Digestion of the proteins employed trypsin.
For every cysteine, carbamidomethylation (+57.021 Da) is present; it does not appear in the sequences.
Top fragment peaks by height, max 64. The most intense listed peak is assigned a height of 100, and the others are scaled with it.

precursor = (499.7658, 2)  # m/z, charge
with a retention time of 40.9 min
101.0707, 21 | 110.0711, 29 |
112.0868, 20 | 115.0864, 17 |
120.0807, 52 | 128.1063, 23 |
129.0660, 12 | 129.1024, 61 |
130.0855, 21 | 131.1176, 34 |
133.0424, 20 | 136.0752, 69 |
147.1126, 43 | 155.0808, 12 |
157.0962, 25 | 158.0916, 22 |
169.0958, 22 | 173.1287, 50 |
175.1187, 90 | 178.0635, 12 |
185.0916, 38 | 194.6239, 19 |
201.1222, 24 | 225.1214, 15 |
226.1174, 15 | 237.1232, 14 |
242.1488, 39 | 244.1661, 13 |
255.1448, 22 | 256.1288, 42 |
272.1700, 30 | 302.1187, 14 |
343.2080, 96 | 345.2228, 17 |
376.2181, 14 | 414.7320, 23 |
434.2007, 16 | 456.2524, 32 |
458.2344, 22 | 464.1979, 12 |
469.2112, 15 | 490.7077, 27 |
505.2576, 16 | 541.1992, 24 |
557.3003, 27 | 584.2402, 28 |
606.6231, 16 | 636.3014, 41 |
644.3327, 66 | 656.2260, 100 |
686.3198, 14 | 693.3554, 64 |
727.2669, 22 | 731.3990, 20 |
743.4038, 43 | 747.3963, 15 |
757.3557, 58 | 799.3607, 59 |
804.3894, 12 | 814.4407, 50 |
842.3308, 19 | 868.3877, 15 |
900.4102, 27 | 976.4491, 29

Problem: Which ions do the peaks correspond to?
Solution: 175.1187: y1; 345.2228: y3; 557.3003: y5; 644.3327: y6; 743.4038: y7; 814.4407: y8; 456.2524: y9²⁺; 185.0916: b2; 256.1288: b3; 158.0916: y1-NH3; 636.3014: b7-H2O; 157.0962: a2; 112.0868: imm. R-NH3

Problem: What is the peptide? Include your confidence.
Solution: SPAVSPDVAR [99%]
Likely interfering peptide: VTYMEASAK (2+), giving 147.1126: y1; 201.1222: b2; 376.2181: y4; 505.2576: y5; 799.3607: y7; 900.4102: y8